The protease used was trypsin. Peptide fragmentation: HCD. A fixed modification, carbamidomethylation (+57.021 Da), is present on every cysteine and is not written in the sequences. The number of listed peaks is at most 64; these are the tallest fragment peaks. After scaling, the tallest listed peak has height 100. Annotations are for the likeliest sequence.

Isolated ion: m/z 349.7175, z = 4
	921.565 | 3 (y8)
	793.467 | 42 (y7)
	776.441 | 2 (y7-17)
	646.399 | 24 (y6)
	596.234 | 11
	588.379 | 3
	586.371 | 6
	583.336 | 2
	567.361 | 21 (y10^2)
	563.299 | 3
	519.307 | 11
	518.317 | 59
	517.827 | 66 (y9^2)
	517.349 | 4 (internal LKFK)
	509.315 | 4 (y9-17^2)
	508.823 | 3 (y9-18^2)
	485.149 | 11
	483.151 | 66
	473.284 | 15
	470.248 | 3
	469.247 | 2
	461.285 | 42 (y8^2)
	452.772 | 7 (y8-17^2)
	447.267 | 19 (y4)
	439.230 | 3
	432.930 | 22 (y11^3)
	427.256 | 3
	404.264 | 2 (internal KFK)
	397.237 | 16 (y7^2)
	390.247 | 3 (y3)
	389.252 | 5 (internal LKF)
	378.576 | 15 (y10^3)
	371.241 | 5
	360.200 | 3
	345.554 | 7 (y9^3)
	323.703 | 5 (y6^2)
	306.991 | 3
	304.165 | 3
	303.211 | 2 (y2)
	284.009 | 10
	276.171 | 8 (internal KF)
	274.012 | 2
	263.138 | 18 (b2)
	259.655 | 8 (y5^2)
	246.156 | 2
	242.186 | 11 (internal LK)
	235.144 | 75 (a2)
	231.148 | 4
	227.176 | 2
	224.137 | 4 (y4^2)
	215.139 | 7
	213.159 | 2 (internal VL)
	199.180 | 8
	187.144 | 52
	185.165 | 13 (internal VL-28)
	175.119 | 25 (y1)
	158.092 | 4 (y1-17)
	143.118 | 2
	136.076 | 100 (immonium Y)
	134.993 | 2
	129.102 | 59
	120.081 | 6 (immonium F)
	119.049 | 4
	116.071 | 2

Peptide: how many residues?
Residues: 12.

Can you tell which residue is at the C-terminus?
That is arginine (R).

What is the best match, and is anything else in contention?
VYVLKFKAGSKR (confidence 0.99)

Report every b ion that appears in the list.
b2.

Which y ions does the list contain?
y1, y2, y3, y4, y5, y6, y7, y8, y9, y10 and y11.

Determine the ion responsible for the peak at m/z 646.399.
The peak at m/z 646.399 belongs to y6, i.e. the last 6 residues (KAGSKR), charge 1+.

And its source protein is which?
Proteasomal ubiquitin receptor ADRM1 (ADRM1, Q16186), residues 93 to 104.